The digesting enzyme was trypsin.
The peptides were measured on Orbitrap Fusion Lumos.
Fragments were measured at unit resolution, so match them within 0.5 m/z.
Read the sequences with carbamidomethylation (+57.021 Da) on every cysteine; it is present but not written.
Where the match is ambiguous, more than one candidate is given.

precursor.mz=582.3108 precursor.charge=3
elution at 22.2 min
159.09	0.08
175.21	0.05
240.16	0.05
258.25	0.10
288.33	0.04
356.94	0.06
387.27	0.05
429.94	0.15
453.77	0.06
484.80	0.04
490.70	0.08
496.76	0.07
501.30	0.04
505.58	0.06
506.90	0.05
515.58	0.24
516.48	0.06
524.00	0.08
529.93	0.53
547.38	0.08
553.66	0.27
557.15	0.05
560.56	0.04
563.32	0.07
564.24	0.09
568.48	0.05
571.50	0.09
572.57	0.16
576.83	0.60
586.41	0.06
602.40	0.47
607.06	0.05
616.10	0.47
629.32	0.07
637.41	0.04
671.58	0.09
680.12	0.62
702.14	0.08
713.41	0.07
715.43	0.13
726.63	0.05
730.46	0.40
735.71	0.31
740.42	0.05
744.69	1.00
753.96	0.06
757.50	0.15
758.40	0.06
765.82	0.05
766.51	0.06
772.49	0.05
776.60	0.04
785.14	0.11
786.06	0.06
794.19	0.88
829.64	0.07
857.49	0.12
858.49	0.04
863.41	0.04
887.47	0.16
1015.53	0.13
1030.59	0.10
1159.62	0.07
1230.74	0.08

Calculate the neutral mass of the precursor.
(m/z − 1.00728) × 3 = 1743.911 Da.

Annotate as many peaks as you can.
y1 = 175.21 | y2 = 288.33 | y5 = 602.40 | y6 = 730.46 | y7++ = 429.94 | y9 = 1030.59 | y10 = 1159.62 | y12++ = 680.12 | y13++ = 744.69 | y14++ = 794.19 | y14+++ = 529.93 | y15++ = 829.64 | y15+++ = 553.66 | b2 = 159.09 | b4 = 387.27 | b6 = 586.41 | b7 = 715.43 | b8 = 772.49 | b9 = 887.47 | b10 = 1015.53 | b11++ = 572.57 | y6-NH3 = 713.41 | y9-H2O++ = 506.90 | y10-H2O++ = 571.50 | y14-H2O++ = 785.14 | b3-H2O = 240.16 | b11-H2O++ = 563.32 | y11++ or b12++ = 616.10 | y11 or b12 = 1230.74

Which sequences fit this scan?
SAVEKAEGDKQSNIIR, 99%

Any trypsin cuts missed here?
Missed cleavage count: 2; located after K5 and K10.